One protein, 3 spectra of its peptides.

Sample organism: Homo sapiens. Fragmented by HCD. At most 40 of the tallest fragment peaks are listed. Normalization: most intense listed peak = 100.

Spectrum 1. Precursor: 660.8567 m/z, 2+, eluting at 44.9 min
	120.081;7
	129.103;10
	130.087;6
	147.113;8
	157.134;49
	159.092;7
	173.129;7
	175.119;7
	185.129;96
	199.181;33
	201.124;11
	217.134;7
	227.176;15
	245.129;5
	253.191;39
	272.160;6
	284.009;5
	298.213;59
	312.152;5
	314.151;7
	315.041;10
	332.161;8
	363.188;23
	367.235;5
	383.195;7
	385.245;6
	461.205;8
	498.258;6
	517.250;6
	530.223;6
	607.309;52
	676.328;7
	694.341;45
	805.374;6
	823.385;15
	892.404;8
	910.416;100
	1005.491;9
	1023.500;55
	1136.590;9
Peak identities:
- imm(F), 120.081
- y1-H2O, 129.103
- y1-NH3, 130.087
- y1, 147.113
- a2, 157.134
- int(LS-CO), 173.129
- b2, 185.129
- int(IL-CO), 199.181
- int(LS), 201.124
- int(PF-CO), 217.134
- int(IL), 227.176
- int(PF), 245.129
- b3, 298.213
- int(SPF-H2O), 314.151
- int(SPF), 332.161
- y3, 363.188
- int(AILS), 385.245
- int(ESPF), 461.205
- y5, 607.309
- y6-H2O, 676.328
- y6, 694.341
- y7-H2O, 805.374
- y7, 823.385
- y8-H2O, 892.404
- y8, 910.416
- y9-H2O, 1005.491
- y9, 1023.500
- y10, 1136.590
Assignment: LAILSESPFSEK
Probability correct: 99%

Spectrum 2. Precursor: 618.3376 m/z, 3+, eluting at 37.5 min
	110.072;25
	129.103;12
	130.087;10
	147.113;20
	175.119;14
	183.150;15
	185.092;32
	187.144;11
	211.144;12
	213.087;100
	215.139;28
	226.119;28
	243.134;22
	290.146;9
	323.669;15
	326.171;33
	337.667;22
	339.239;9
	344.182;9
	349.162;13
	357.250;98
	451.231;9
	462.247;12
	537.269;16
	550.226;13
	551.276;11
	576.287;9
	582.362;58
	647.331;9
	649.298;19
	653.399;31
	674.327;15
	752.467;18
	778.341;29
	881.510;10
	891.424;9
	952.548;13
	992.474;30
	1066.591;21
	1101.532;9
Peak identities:
- imm(H), 110.072
- y1-H2O, 129.103
- y1-NH3, 130.087
- y1, 147.113
- int(LP-CO), 183.150
- a2, 185.092
- int(LP), 211.144
- b2, 213.087
- int(PQ), 226.119
- b3, 326.171
- b6^2, 337.667
- y3-H2O, 339.239
- int(PNH), 349.162
- y3, 357.250
- b8^2, 451.231
- int(LPNH), 462.247
- b5, 537.269
- b10^2, 551.276
- int(PNHLN), 576.287
- y5, 582.362
- int(PNHLNA), 647.331
- y6, 653.399
- b6, 674.327
- y7, 752.467
- y8, 881.510
- y9, 952.548
- y10, 1066.591
- b10, 1101.532
Assignment: PDLPNHLNAEVAPQPLK
Probability correct: 99%

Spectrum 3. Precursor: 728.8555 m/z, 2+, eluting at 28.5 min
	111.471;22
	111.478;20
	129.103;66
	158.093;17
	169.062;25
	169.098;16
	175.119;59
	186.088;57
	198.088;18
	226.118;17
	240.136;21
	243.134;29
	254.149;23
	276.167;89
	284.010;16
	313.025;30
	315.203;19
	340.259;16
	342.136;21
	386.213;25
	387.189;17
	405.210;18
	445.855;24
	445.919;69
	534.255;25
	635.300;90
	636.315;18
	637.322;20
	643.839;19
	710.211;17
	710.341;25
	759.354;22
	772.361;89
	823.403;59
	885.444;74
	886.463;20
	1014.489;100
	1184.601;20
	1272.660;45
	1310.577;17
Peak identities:
- a2, 158.093
- b2-NH3, 169.062
- y1, 175.119
- b2, 186.088
- int(LE), 243.134
- y2, 276.167
- int(SGLE), 387.189
- y3, 405.210
- y4, 534.255
- y5, 635.300
- y11^2, 636.315
- y6, 772.361
- y7, 885.444
- y8, 1014.489
- y10, 1184.601
Assignment: GQSGLELHTEETR
Probability correct: 99%

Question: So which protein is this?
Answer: Zinc finger and SCAN domain-containing protein 20 (ZSCAN20, P17040).

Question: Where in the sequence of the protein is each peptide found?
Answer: GQSGLELHTEETR (137-149), PDLPNHLNAEVAPQPLK (183-199), LAILSESPFSEK (335-346).

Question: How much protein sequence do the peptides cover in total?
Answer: The peptides cover 42 of the 1043 residues, i.e. 4%.